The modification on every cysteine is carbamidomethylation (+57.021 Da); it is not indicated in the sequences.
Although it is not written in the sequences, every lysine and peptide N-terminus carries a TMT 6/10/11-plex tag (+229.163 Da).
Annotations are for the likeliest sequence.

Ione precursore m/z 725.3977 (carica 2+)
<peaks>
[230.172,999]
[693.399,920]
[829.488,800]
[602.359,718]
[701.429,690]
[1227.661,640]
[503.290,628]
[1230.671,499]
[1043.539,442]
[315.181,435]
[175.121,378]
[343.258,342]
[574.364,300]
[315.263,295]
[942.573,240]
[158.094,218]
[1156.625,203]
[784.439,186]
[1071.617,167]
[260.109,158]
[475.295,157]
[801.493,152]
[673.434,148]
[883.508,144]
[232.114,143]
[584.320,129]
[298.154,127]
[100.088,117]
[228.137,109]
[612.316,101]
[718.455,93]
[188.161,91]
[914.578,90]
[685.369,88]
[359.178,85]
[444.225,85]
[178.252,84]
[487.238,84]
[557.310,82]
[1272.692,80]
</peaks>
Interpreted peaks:
y1-NH3 158.094
y1 175.121
internal-VQ 228.137
whole tag 230.172
internal-CV-CO 232.114
internal-CV 260.109
y3-CH4SO 315.181
a1 315.263
b1 343.258
internal-CVV 359.178
y4-CH4SO 444.225
a2 475.295
internal-CVVQ 487.238
b2 503.290
y5-CH4SO 557.310
a3 574.364
b3 602.359
a4 673.434
y6-CH4SO 685.369
prec-CH4SO^2+ 693.399
b4 701.429
y7-CH4SO 784.439
a5 801.493
b5 829.488
y8-CH4SO 883.508
a6 914.578
b6 942.573
y9-CH4SO 1043.539
b7 1071.617
Match: LCVVQIEGM(ox)R
Conf.: firm
Modified residues: oxidation on M9
Precursor error: +8.7 ppm
Intensity explained: 81%
Backbone bonds with an ion: 8 of 9
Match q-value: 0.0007
Species: Desulfitobacterium hafniense
Residues whose order the peaks leave open: G8-M9

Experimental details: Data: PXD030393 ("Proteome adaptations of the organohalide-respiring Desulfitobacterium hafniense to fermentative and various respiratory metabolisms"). The analysed material came from Desulfitobacterium hafniense DCB-2. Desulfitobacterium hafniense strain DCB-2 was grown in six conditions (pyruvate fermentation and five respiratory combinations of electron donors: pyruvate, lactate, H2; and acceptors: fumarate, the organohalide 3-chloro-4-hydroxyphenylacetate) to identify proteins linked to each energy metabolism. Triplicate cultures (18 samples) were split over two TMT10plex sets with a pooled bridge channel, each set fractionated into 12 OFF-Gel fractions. Sample conditions: strain: DCB-2; material: cells; extract: OFF-Gel peptide fraction; fraction: 07. Digestion protease: trypsin. MS instrument: Orbitrap Fusion Lumos | fragmentation: HCD.